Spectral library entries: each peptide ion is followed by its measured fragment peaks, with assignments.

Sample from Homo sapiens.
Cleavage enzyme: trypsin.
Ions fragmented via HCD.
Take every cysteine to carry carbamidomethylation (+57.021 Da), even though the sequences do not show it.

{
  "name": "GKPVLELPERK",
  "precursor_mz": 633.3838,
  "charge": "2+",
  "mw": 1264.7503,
  "peak_list": [
  {"mz": 92.02, "abundance": 410},
  {"mz": 110.07, "abundance": 1241},
  {"mz": 112.68, "abundance": 194},
  {"mz": 120.08, "abundance": 798},
  {"mz": 129.10, "abundance": 7134, "ion": "y1-18"},
  {"mz": 130.09, "abundance": 1150, "ion": "y1-17"},
  {"mz": 133.04, "abundance": 223},
  {"mz": 136.08, "abundance": 2742},
  {"mz": 147.11, "abundance": 1366, "ion": "y1"},
  {"mz": 155.08, "abundance": 362},
  {"mz": 159.08, "abundance": 237},
  {"mz": 169.10, "abundance": 278, "ion": "b2-17"},
  {"mz": 169.13, "abundance": 3506, "ion": "int. PV-28"},
  {"mz": 175.12, "abundance": 823},
  {"mz": 178.05, "abundance": 1636},
  {"mz": 186.12, "abundance": 1848, "ion": "b2"},
  {"mz": 197.13, "abundance": 3440, "ion": "int. PV"},
  {"mz": 207.26, "abundance": 231},
  {"mz": 210.03, "abundance": 1359},
  {"mz": 220.93, "abundance": 250},
  {"mz": 225.10, "abundance": 280},
  {"mz": 228.13, "abundance": 226},
  {"mz": 258.15, "abundance": 424},
  {"mz": 261.97, "abundance": 1307},
  {"mz": 276.16, "abundance": 326},
  {"mz": 279.10, "abundance": 762},
  {"mz": 289.16, "abundance": 311},
  {"mz": 301.13, "abundance": 795},
  {"mz": 303.22, "abundance": 276, "ion": "y2"},
  {"mz": 310.21, "abundance": 1147, "ion": "int. PVL"},
  {"mz": 315.20, "abundance": 838},
  {"mz": 342.51, "abundance": 223},
  {"mz": 365.22, "abundance": 759, "ion": "b4-17"},
  {"mz": 401.22, "abundance": 337},
  {"mz": 425.04, "abundance": 2120},
  {"mz": 425.24, "abundance": 247},
  {"mz": 439.26, "abundance": 701, "ion": "int. PVLE"},
  {"mz": 442.76, "abundance": 812, "ion": "y7(2+)"},
  {"mz": 456.97, "abundance": 820},
  {"mz": 472.28, "abundance": 1935},
  {"mz": 476.78, "abundance": 335},
  {"mz": 477.28, "abundance": 361},
  {"mz": 488.78, "abundance": 414},
  {"mz": 495.33, "abundance": 272, "ion": "b5"},
  {"mz": 516.94, "abundance": 220},
  {"mz": 529.31, "abundance": 2690, "ion": "y4"},
  {"mz": 540.83, "abundance": 10000, "ion": "y9(2+)"},
  {"mz": 571.35, "abundance": 321},
  {"mz": 594.40, "abundance": 231},
  {"mz": 642.39, "abundance": 1764, "ion": "y5"},
  {"mz": 649.33, "abundance": 358},
  {"mz": 651.22, "abundance": 241},
  {"mz": 707.35, "abundance": 252},
  {"mz": 756.43, "abundance": 410},
  {"mz": 757.42, "abundance": 269},
  {"mz": 771.44, "abundance": 2213, "ion": "y6"},
  {"mz": 794.24, "abundance": 287},
  {"mz": 799.23, "abundance": 233},
  {"mz": 813.48, "abundance": 421},
  {"mz": 884.52, "abundance": 3577, "ion": "y7"},
  {"mz": 960.36, "abundance": 283},
  {"mz": 965.49, "abundance": 311},
  {"mz": 983.59, "abundance": 374, "ion": "y8"},
  {"mz": 1080.64, "abundance": 3154, "ion": "y9"}
]
}
P(correct): 0.99

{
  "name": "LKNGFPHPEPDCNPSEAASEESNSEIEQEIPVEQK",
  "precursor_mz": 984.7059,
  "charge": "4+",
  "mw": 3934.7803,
  "peak_list": [
  {"mz": 275.17, "abundance": 679, "ion": "y2"},
  {"mz": 326.17, "abundance": 544, "ion": "int. PVE"},
  {"mz": 369.14, "abundance": 493, "ion": "int. EQE-18"},
  {"mz": 371.19, "abundance": 217, "ion": "int. IEQ"},
  {"mz": 386.21, "abundance": 948, "ion": "y3-18"},
  {"mz": 387.15, "abundance": 177, "ion": "int. EQE"},
  {"mz": 404.21, "abundance": 966, "ion": "y3"},
  {"mz": 454.23, "abundance": 564, "ion": "int. PVEQ"},
  {"mz": 503.29, "abundance": 171, "ion": "y4"},
  {"mz": 583.32, "abundance": 196, "ion": "y5-17"},
  {"mz": 600.34, "abundance": 10000, "ion": "y5"},
  {"mz": 713.42, "abundance": 1653, "ion": "y6"},
  {"mz": 753.84, "abundance": 621, "ion": "b13(2+)"},
  {"mz": 754.35, "abundance": 667, "ion": "b13(2+) isotope"},
  {"mz": 794.43, "abundance": 406, "ion": "b7"},
  {"mz": 842.47, "abundance": 1056, "ion": "y7"},
  {"mz": 860.03, "abundance": 196},
  {"mz": 860.37, "abundance": 368},
  {"mz": 866.04, "abundance": 639},
  {"mz": 903.06, "abundance": 363},
  {"mz": 909.72, "abundance": 206},
  {"mz": 910.42, "abundance": 393, "ion": "b16(2+)"},
  {"mz": 945.93, "abundance": 635, "ion": "b17(2+)"},
  {"mz": 946.75, "abundance": 179},
  {"mz": 953.49, "abundance": 519, "ion": "y8-17"},
  {"mz": 970.52, "abundance": 1080, "ion": "y8"},
  {"mz": 978.48, "abundance": 181},
  {"mz": 981.44, "abundance": 750, "ion": "b18(2+)"},
  {"mz": 986.48, "abundance": 1185},
  {"mz": 1025.47, "abundance": 376},
  {"mz": 1064.50, "abundance": 190},
  {"mz": 1075.14, "abundance": 193, "ion": "b29(3+)"},
  {"mz": 1075.46, "abundance": 726},
  {"mz": 1081.53, "abundance": 182},
  {"mz": 1082.56, "abundance": 175},
  {"mz": 1089.49, "abundance": 389, "ion": "b20(2+)"},
  {"mz": 1099.57, "abundance": 1589, "ion": "y9"},
  {"mz": 1138.52, "abundance": 363},
  {"mz": 1154.01, "abundance": 626, "ion": "b21(2+)"},
  {"mz": 1189.01, "abundance": 348, "ion": "b22-17(2+)"},
  {"mz": 1197.53, "abundance": 387, "ion": "b22(2+)"},
  {"mz": 1198.02, "abundance": 644, "ion": "b22(2+) isotope"},
  {"mz": 1212.65, "abundance": 582, "ion": "y10"},
  {"mz": 1247.03, "abundance": 210},
  {"mz": 1254.55, "abundance": 869, "ion": "b23(2+)"},
  {"mz": 1290.06, "abundance": 414},
  {"mz": 1298.55, "abundance": 194},
  {"mz": 1353.58, "abundance": 179, "ion": "b25-18(2+)"},
  {"mz": 1354.07, "abundance": 603, "ion": "b25-17(2+)"},
  {"mz": 1362.59, "abundance": 1387, "ion": "b25(2+)"},
  {"mz": 1419.12, "abundance": 898, "ion": "b26(2+)"},
  {"mz": 1419.64, "abundance": 1064},
  {"mz": 1475.64, "abundance": 374},
  {"mz": 1483.65, "abundance": 729, "ion": "b27(2+)"},
  {"mz": 1484.61, "abundance": 714},
  {"mz": 1506.69, "abundance": 369, "ion": "b13"},
  {"mz": 1548.66, "abundance": 229},
  {"mz": 1604.19, "abundance": 211},
  {"mz": 1612.20, "abundance": 472, "ion": "b29(2+)"},
  {"mz": 1613.67, "abundance": 220},
  {"mz": 1669.24, "abundance": 399},
  {"mz": 1669.71, "abundance": 250},
  {"mz": 2346.07, "abundance": 189},
  {"mz": 3833.42, "abundance": 174}
]
}
P(correct): 0.99

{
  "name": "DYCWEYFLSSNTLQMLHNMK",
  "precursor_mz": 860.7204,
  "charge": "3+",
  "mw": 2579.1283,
  "peak_list": [
  {"mz": 201.12, "abundance": 760, "ion": "int. LS"},
  {"mz": 233.17, "abundance": 937},
  {"mz": 242.15, "abundance": 442, "ion": "int. LQ"},
  {"mz": 251.10, "abundance": 10000, "ion": "a2"},
  {"mz": 265.12, "abundance": 486, "ion": "int. EY-28"},
  {"mz": 278.15, "abundance": 861, "ion": "y2"},
  {"mz": 279.10, "abundance": 2695, "ion": "b2"},
  {"mz": 283.14, "abundance": 1650, "ion": "int. YF-28"},
  {"mz": 293.11, "abundance": 1327, "ion": "int. EY"},
  {"mz": 296.12, "abundance": 1583},
  {"mz": 311.14, "abundance": 1698, "ion": "int. YF"},
  {"mz": 316.13, "abundance": 2026, "ion": "int. WE"},
  {"mz": 319.12, "abundance": 3052, "ion": "int. CW-28"},
  {"mz": 347.12, "abundance": 2196, "ion": "int. CW"},
  {"mz": 392.20, "abundance": 2478, "ion": "y3"},
  {"mz": 422.17, "abundance": 780, "ion": "int. EYF-18"},
  {"mz": 439.13, "abundance": 5801, "ion": "b3"},
  {"mz": 440.18, "abundance": 958, "ion": "int. EYF"},
  {"mz": 476.16, "abundance": 2201, "ion": "int. CWE"},
  {"mz": 479.19, "abundance": 786, "ion": "int. WEY"},
  {"mz": 529.26, "abundance": 3513, "ion": "y4"},
  {"mz": 534.20, "abundance": 977},
  {"mz": 601.37, "abundance": 1554},
  {"mz": 639.23, "abundance": 662, "ion": "int. YCWE"},
  {"mz": 642.34, "abundance": 1880, "ion": "y5"},
  {"mz": 643.34, "abundance": 875},
  {"mz": 686.37, "abundance": 446},
  {"mz": 686.88, "abundance": 805},
  {"mz": 702.35, "abundance": 1842, "ion": "y12(2+)"},
  {"mz": 714.45, "abundance": 1137},
  {"mz": 727.33, "abundance": 1494},
  {"mz": 758.88, "abundance": 1373, "ion": "y13(2+)"},
  {"mz": 773.38, "abundance": 2539, "ion": "y6"},
  {"mz": 832.42, "abundance": 2211, "ion": "y14(2+)"},
  {"mz": 870.55, "abundance": 468},
  {"mz": 883.43, "abundance": 446},
  {"mz": 884.42, "abundance": 1050, "ion": "y7-17"},
  {"mz": 901.44, "abundance": 2327, "ion": "y7"},
  {"mz": 905.45, "abundance": 831, "ion": "y15-17(2+)"},
  {"mz": 913.47, "abundance": 858},
  {"mz": 913.95, "abundance": 1875, "ion": "y15(2+)"},
  {"mz": 914.45, "abundance": 3210, "ion": "y15(2+) isotope"},
  {"mz": 927.57, "abundance": 1969},
  {"mz": 928.56, "abundance": 473},
  {"mz": 969.46, "abundance": 1133, "ion": "y16-18(2+)"},
  {"mz": 978.48, "abundance": 1564, "ion": "y16(2+)"},
  {"mz": 1014.53, "abundance": 1774, "ion": "y8"},
  {"mz": 1026.56, "abundance": 1152},
  {"mz": 1028.61, "abundance": 1196},
  {"mz": 1063.50, "abundance": 956},
  {"mz": 1071.52, "abundance": 1423, "ion": "y17(2+)"},
  {"mz": 1115.58, "abundance": 1042, "ion": "y9"},
  {"mz": 1152.03, "abundance": 804},
  {"mz": 1229.62, "abundance": 1265, "ion": "y10"},
  {"mz": 1230.61, "abundance": 441},
  {"mz": 1316.65, "abundance": 2043, "ion": "y11"},
  {"mz": 1403.68, "abundance": 5342, "ion": "y12"},
  {"mz": 1405.68, "abundance": 1925},
  {"mz": 1516.77, "abundance": 1353, "ion": "y13"},
  {"mz": 1517.76, "abundance": 1647, "ion": "y13 isotope"},
  {"mz": 1663.83, "abundance": 1289, "ion": "y14"},
  {"mz": 1824.98, "abundance": 478},
  {"mz": 1992.87, "abundance": 483},
  {"mz": 2150.51, "abundance": 584}
]
}
P(correct): 0.99